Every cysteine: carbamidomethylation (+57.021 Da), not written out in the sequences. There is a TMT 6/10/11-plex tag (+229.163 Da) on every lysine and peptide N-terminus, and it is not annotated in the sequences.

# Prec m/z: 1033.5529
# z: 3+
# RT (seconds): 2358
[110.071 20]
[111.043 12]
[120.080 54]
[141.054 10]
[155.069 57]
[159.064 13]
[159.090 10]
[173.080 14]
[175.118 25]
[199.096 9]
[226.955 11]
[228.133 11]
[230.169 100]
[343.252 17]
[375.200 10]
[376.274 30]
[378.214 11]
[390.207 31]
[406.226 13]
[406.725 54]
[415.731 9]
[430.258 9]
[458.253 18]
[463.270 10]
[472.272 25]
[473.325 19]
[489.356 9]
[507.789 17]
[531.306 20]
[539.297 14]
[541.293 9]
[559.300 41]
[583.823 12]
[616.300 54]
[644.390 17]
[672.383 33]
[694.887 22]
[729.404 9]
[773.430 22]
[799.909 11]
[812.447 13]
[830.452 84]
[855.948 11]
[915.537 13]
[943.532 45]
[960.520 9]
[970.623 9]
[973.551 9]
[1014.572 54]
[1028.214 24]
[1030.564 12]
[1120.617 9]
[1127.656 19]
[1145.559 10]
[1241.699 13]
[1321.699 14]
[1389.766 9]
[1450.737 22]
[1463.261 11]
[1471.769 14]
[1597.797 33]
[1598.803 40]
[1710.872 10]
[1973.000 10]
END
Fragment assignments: 175.118 y1+, 390.207 y4+, 616.300 y6+, 973.551 y7+, 1120.617 y8+, 1321.699 y10+, 1450.737 y11+, 1597.797 y12+, 855.948 y13++, 458.253 b3+, 559.300 b4+, 672.383 b5+, 773.430 b6+, 830.452 b7+, 943.532 b8+, 1014.572 b9+, 1127.656 b10+, 1241.699 b11+, 541.293 b4-H2O+, 812.447 b7-H2O+, 430.258 a3+, 531.306 a4+, 644.390 a5+, 915.537 a8+, 228.133 int LN, 375.200 int LNF, 120.080 F immonium, 230.169 cleaved tag, 1598.803 y12+ iso1
Leading candidate: GGNTLTGLALNFIFENSFKPEAGSR
Confidence: 99%
Molecular formula: C134[13C]8H222N34[15N]2O41 | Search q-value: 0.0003 | Observed mass: 3097.637 Da | Order not fixed by the main ion series: G1-N3, N16-S17, P20-E21, A22-S24

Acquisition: The peptides come from proteins digested with trypsin. Ions fragmented via HCD.